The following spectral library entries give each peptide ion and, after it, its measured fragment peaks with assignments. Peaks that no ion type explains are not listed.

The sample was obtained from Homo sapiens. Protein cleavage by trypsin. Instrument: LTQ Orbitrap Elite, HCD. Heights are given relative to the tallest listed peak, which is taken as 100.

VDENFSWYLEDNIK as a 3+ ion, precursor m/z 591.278
120.08 | 31 "imm. F"; 130.09 | 7 "y(1)-NH3"; 136.08 | 100 "imm. Y"; 147.11 | 13 "y(1)"
159.09 | 63 "imm. W"; 215.10 | 9 "b(2)"; 244.09 | 11 "internal-EN"; 245.08 | 10 "internal-DE"
274.12 | 12 "internal-SW"; 359.12 | 26 "internal-DEN"; 374.24 | 12 "y(3)"; 478.19 | 8 "internal-ENFS"
489.26 | 13 "y(4)"; 605.26 | 10 "b(5)"; 618.30 | 49 "y(5)"; 731.40 | 56 "y(6)"
894.45 | 30 "y(7)"
Confidence in the match: almost certain